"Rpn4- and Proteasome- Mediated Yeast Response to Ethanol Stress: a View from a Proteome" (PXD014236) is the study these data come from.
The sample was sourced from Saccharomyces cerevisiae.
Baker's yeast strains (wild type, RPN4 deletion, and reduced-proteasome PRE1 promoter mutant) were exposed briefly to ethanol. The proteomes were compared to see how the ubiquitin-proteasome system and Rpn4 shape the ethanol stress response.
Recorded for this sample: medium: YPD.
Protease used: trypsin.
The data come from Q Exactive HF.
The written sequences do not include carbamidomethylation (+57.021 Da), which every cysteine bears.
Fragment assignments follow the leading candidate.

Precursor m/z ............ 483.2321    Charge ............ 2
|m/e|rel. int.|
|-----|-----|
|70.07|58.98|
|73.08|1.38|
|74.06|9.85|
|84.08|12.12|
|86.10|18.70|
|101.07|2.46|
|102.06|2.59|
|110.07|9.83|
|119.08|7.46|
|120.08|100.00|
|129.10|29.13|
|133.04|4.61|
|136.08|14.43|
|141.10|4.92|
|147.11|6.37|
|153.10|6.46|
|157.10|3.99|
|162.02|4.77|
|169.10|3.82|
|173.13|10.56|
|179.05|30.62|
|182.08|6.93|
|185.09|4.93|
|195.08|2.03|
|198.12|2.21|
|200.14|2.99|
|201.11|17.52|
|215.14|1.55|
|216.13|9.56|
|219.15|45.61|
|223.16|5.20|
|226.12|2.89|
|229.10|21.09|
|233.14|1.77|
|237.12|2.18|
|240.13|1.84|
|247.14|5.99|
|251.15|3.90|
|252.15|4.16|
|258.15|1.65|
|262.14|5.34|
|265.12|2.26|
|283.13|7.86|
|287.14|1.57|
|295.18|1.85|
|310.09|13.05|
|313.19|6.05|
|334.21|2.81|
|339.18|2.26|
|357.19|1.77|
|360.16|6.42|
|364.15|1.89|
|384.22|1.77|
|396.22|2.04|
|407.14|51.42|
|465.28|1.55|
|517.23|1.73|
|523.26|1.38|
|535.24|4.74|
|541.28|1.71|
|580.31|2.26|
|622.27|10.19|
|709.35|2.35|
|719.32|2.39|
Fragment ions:
ion	m/z
y1	179.05
y2	310.09
y3	407.14
y4	535.24
y5	622.27
y6	719.32
y6^2+	360.16
b2	247.14
y4-H2O	517.23
a2	219.15
int(PS-CO)	157.10
int(PS)	185.09
int(SK-H2O)	198.12
int(PM-CO)	201.11
int(SK)	216.13
int(PM)	229.10
int(PSK-H2O)	295.18
int(PSK)	313.19
int(KPM)	357.19
int(PSKPM)	541.28
imm. P	70.07
imm. K-NH3	84.08
imm. F	120.08
imm. C(cam)	133.04
Hits:
#1 FVPSKPMC (almost certain)
Modified residues: only the fixed ones; Monoisotopic mass: 964.4510 Da; Mass error: -1.4 ppm; Explained intensity: 67%; Measured neutral mass: 964.450 Da; Residues the ladder does not order: F1-V2